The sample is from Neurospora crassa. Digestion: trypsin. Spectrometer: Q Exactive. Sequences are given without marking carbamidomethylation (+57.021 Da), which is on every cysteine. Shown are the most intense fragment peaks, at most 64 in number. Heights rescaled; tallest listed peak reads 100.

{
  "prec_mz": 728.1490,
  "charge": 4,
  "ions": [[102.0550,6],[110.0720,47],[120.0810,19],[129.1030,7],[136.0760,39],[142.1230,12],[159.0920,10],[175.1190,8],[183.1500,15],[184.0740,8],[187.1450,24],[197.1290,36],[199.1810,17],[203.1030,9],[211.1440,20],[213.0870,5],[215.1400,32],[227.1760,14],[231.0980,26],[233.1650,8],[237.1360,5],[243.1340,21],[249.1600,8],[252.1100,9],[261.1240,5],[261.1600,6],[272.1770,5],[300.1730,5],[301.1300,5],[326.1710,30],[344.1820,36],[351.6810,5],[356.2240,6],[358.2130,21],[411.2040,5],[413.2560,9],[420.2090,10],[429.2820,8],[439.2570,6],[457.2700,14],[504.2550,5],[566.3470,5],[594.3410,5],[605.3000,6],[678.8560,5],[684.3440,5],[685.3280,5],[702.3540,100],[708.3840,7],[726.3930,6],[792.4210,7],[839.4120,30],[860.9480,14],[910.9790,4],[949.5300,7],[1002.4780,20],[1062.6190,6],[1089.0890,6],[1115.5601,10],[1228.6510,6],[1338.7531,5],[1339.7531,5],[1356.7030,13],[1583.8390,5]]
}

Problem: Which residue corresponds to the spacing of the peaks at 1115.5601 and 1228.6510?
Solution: For a gap of 113.0909, the match is leucine or isoleucine (L/I), with residue mass 113.0841.

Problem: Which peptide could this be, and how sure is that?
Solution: ITELLYPLFVHNIGALLYHPTNQSR
Probability correct: 99%

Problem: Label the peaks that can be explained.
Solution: y1 = 175.1190; y4 = 504.2550; y5 = 605.3000; y6 = 702.3540; y6²⁺ = 351.6810; y7 = 839.4120; y7²⁺ = 420.2090; y8 = 1002.4780; y9 = 1115.5601; y10 = 1228.6510; y12 = 1356.7030; y12²⁺ = 678.8560; y14 = 1583.8390; y14²⁺ = 792.4210; y15²⁺ = 860.9480; y19²⁺ = 1089.0890; y19³⁺ = 726.3930; b2 = 215.1400; b3 = 344.1820; b4 = 457.2700; y6-H2O = 684.3440; y6-NH3 = 685.3280; y7-H2O²⁺ = 411.2040; b2-H2O = 197.1290; b3-H2O = 326.1710; b4-H2O = 439.2570; a2 = 187.1450; int PL-CO = 183.1500; int LL-CO = 199.1810; int TE-CO = 203.1030; int PL = 211.1440; int TE-H2O = 213.0870; int LL = 227.1760; int TE = 231.0980; int LF-CO = 233.1650; int VH = 237.1360; int EL = 243.1340; int HN = 252.1100; int YP = 261.1240; int LF = 261.1600; int YH = 301.1300; int PLF = 358.2130; int PLFVH = 594.3410; int PLFVHN = 708.3840; Imm-E = 102.0550; Imm-H = 110.0720; Imm-F = 120.0810; Imm-Y = 136.0760